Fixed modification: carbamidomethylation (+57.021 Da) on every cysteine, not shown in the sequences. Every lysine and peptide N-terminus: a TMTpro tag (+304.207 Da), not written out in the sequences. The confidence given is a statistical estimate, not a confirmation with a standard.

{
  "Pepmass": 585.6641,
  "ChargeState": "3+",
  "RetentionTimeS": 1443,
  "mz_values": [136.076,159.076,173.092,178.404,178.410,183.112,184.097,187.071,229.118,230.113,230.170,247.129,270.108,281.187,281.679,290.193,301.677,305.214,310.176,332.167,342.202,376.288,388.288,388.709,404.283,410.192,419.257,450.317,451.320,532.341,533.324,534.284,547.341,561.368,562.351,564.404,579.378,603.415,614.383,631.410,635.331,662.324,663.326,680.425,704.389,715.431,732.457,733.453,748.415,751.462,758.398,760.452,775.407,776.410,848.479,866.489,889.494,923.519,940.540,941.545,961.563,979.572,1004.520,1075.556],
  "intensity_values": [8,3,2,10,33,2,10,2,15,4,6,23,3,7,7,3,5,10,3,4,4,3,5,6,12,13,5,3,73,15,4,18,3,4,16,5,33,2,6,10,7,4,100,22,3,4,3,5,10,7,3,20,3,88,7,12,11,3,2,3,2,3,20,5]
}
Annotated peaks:
451.320: y1 +K
579.378: y2 +Q
290.193: y2++
680.425: y3 +T
751.462: y4 +A
866.489: y5 +D
979.572: y6 +I
419.257: b1 +N
534.284: b2 +D
663.326: b3 +E
776.410: b4 +I
889.494: b5 +I
1004.520: b6 +D
1075.556: b7 +A
561.368: y2-H2O
562.351: y2-NH3
281.679: y2-NH3++
733.453: y4-H2O
848.479: y5-H2O
961.563: y6-H2O
758.398: b4-H2O
635.331: a3
748.415: a4
159.076: internal DA-CO
173.092: internal AT
187.071: internal DA
229.118: internal ID
230.113: internal TQ
342.202: internal IID
305.214: cleaved tag
Match: NDEIIDATQK (0.99)
Modifications: only the fixed ones
Chemical formula: C63[13C]14H129N15[15N]4O26
Monoisotopic mass: 1753.9707 Da
Mass error: -0.1 ppm
Intensity explained: 67%
Taxon: Homo sapiens
Precursor neutral mass: 1753.970 Da
Order taken from the database: none

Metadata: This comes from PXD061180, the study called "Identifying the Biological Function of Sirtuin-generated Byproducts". Sample species: Homo sapiens. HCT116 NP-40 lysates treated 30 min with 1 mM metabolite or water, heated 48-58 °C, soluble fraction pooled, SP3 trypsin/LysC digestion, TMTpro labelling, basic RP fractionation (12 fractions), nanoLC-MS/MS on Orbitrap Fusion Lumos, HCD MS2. Recorded for this sample: strain: HCT116; material: cell lysate; extract: soluble fraction after 48-58 °C heat gradient; multiplexed treatments: water control, O-acetyl-ADP-ribose, ADP-ribose, nicotinamide, NAD, AMP (1 mM each). Proteolysis: trypsin. Run on Orbitrap Fusion Lumos, fragmented with HCD.